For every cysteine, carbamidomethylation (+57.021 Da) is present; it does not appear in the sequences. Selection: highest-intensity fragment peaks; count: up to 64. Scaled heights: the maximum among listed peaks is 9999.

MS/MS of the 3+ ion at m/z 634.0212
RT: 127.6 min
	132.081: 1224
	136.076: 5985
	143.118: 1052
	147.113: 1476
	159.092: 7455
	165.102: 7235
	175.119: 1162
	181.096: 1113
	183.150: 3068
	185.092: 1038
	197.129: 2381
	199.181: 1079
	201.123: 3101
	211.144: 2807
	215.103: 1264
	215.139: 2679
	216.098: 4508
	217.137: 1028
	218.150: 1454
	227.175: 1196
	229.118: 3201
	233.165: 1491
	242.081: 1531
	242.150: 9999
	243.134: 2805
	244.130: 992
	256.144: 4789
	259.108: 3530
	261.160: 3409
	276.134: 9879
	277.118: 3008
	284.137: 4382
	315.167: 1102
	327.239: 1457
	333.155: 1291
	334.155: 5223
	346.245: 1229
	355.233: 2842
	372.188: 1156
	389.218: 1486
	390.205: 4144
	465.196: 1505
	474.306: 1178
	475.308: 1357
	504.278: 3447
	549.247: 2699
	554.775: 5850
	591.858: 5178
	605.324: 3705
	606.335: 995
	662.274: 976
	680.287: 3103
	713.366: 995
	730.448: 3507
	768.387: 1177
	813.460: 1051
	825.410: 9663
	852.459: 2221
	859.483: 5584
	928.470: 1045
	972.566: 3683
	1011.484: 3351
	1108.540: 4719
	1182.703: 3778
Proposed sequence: FQIDVDPLIEGLVDKAK, probability 99%
Modifications: none; Elemental formula: C87H142N20O27; Theoretical neutral mass: 1899.0353 Da; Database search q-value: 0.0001; Protein: Uncharacterized protein (NEMVEDRAFT_v1g171940, A7SLQ1); Residues: 347-363; Taxon: Nematostella vectensis
Peak identities: b(2) (276.134), y(8) (859.483), y(11) 2+ (591.858), y(11) (1182.703), y(9) (972.566), b(2)-NH3 (259.108), y(7) (730.448), y(2)-NH3 (201.123), b(3) (389.218), y(1) (147.113), y(2) (218.150), y(3) (346.245), b(3)-NH3 (372.188), internal-DKA (315.167), b(8) (928.470)

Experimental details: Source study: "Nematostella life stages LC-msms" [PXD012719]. The biological source of the sample is Nematostella vectensis. The digesting enzyme was trypsin. Instrument: Q Exactive; fragmentation: HCD.